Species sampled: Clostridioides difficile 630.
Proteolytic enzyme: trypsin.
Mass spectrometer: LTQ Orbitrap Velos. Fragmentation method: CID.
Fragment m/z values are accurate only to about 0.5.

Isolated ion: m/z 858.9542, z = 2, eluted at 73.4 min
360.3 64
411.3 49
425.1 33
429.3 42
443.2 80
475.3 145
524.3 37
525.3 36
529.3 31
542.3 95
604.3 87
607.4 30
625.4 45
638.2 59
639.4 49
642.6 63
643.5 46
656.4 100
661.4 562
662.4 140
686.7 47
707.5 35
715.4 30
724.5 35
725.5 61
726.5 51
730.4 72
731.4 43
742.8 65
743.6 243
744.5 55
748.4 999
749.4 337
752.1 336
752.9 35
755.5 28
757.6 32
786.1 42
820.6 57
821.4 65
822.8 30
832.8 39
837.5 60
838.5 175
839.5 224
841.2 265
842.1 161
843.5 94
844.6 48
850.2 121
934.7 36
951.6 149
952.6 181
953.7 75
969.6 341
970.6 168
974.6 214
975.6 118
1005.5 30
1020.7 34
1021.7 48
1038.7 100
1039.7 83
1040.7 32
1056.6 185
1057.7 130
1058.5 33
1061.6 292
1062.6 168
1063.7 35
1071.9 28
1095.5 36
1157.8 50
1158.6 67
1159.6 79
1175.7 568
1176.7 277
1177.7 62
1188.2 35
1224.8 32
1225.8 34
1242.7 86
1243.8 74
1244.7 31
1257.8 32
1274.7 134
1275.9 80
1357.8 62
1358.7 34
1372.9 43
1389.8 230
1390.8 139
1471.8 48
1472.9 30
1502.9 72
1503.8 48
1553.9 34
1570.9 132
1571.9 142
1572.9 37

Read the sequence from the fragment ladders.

The neutral mass calculated from the precursor m/z 858.9542 and charge 2+ is 1715.894 Da.

From a start of water plus a proton (19.018), the y ions read from the C-terminal end:
y 360.3: +341.3 = a gap (residues unknown)
y 475.3: +115.0 = D
y 604.3: +129.0 = E
y 661.4: +57.1 = G
y 748.4: +87.0 = S
y 974.6: +226.2 = possibly E + P, or L/I + L/I
y 1061.6: +87.0 = S
y 1175.7: +114.1 = N
y 1274.7: +99.0 = V
y 1389.8: +115.1 = D
y 1502.9: +113.1 = L/I
From the last y ion up to MH+: 214.0 = possibly D + V, or L/I + T

With a proton (1.007) as the starting point, the b ladder from the N-terminus reads:
b 443.2: +442.2 = a gap (residues unknown)
b 542.3: +99.1 = V
b 656.4: +114.1 = N
b 743.6: +87.2 = S
b 969.6: +226.0 = possibly E + P, or L/I + L/I
b 1056.6: +87.0 = S
b 1242.7: +186.1 = possibly W, or A + D, or E + G, or S + V
b 1357.8: +115.1 = D
b 1471.8: +114.0 = N
b 1570.9: +99.1 = V
From the final b ion to the whole peptide (MH+ minus water): 128.0 = K/Q

Combined: [214.0]LDVNS[226.0]SGEDNV(K/Q). These steps give only the mass of each gap. Any L could be I.

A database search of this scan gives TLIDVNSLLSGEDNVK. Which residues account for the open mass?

TL weighs 214.132, for the gap of 214.0.
LL weighs 226.168, for the gap of 226.0.
The whole peptide comes to 1715.894 Da, against 1715.894 measured.

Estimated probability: 0.99
Peak assignments:
- y3, 360.3
- b4, 443.2
- y4, 475.3
- b5, 542.3
- y5, 604.3
- b6, 656.4
- y6, 661.4
- y6 isotope, 662.4
- a7, 715.4
- b7-H2O, 725.5
- y7-H2O, 730.4
- b7, 743.6
- b7 isotope, 744.5
- y7, 748.4
- y7 isotope, 749.4
- y14++, 752.1
- b8-H2O, 838.5
- b8-NH3, 839.5
- y8-H2O, 843.5
- y8-H2O isotope, 844.6
- p-H2O++, 850.2
- b9-H2O, 951.6
- b9-NH3, 952.6
- b9-NH3 isotope, 953.7
- b9, 969.6
- b9 isotope, 970.6
- y9, 974.6
- y9 isotope, 975.6
- b10-H2O, 1038.7
- b10-H2O isotope, 1039.7
- b10, 1056.6
- b10 isotope, 1057.7
- y10, 1061.6
- y10 isotope, 1062.6
- y11-NH3, 1158.6
- y11, 1175.7
- y11 isotope, 1176.7
- b12, 1242.7
- b12 isotope, 1243.8
- y12-NH3, 1257.8
- y12, 1274.7
- y12 isotope, 1275.9
- b13, 1357.8
- b13 isotope, 1358.7
- y13, 1389.8
- y13 isotope, 1390.8
- b14, 1471.8
- b14 isotope, 1472.9
- y14, 1502.9
- y14 isotope, 1503.8
- b15-NH3, 1553.9
- b15, 1570.9
- b15 isotope, 1571.9